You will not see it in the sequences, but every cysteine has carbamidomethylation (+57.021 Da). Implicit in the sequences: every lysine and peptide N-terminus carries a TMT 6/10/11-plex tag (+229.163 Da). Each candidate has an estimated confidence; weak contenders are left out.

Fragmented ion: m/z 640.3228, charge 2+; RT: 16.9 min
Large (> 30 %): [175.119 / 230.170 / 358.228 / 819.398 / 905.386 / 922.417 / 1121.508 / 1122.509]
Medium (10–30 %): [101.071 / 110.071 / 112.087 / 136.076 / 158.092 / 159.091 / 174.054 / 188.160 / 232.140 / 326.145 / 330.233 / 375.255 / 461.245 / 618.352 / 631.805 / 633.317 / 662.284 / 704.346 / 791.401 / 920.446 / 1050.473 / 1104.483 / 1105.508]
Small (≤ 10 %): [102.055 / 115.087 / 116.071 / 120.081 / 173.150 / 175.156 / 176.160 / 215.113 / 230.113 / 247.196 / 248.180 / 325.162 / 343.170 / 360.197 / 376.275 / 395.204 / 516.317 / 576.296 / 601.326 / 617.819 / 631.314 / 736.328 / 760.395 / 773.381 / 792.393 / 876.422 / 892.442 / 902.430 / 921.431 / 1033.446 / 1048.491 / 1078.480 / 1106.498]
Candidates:
- QW(diox)GWTQGR: 0.90
Mods: dioxidation on W2 | Calculated monoisotopic mass: 1278.6308 Da | Precursor mass error: +0.2 ppm | Share of listed intensity explained: 52% | Backbone bonds with an ion: 7 of 7 | Residues the ladder does not order: none
Fragment annotation: 101.071 immonium Q, 112.087 immonium R-17, 158.092 y1-17, 159.091 immonium W, 175.119 y1, 215.113 y2-17, 230.113 internal TQ, 230.170 cleaved tag, 232.140 y2, 330.233 a1, 343.170 y3-17, 358.228 b1, 360.197 y3, 461.245 y4, 576.296 b2, 631.314 p-18^2, 631.805 p-17^2, 633.317 b3, 704.346 y6, 791.401 a4, 819.398 b4, 902.430 b5-18, 905.386 y7-17, 920.446 b5, 922.417 y7, 1048.491 b6

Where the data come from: The sample was prepared from Gallus gallus. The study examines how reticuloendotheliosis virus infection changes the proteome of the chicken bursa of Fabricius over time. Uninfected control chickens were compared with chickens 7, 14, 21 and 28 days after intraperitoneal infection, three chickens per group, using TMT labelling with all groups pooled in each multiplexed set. The sample: strain: specific-pathogen-free chicken; material: bursa of Fabricius; fraction: 8. The enzyme used for digestion was trypsin. Fragment spectra were generated by HCD and measured on Q Exactive Plus.